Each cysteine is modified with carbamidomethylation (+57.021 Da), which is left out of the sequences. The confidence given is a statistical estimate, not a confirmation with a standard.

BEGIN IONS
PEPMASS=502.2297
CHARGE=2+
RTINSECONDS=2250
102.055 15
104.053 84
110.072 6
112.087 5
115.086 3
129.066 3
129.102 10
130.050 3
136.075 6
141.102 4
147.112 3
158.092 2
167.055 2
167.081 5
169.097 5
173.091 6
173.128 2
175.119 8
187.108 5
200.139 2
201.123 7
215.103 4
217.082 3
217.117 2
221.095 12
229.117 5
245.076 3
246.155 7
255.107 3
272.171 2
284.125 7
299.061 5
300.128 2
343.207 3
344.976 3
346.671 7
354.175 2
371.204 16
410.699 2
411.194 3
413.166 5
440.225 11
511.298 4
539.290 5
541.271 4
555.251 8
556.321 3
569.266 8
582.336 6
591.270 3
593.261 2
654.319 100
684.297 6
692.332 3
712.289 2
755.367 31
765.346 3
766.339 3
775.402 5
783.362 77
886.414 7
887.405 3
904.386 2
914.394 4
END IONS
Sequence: VDRPADEMA
Posterior probability: 99%
PTMs: none
Monoisotopic mass: 1002.4440 Da
Precursor mass error: +0.8 ppm
Bonds covered: 7 of 8
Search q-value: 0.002
Observed mass: 1002.445 Da
Peptide ends: one end was not made by the enzyme
Residues whose order the peaks leave open: P4-A5
Peak assignments: 221.095 y2+, 904.386 y8+, 215.103 b2+, 371.204 b3+, 539.290 b5+, 654.319 b6+, 783.362 b7+, 914.394 b8+, 354.175 b3-NH3+, 765.346 b7-H2O+, 766.339 b7-NH3+, 187.108 a2+, 343.207 a3+, 511.298 a5+, 755.367 a7+, 141.102 int. PA-CO, 169.097 int. PA, 217.082 int. DE-CO, 245.076 int. DE, 284.125 int. PAD, 413.166 int. PADE, 440.225 int. DRPA, 102.055 imm(E), 104.053 imm(M), 112.087 imm(R-NH3)

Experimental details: Sample from Arabidopsis thaliana. Proteins were proteolysed with trypsin. Fragmentation: HCD; instrument: Q Exactive Plus.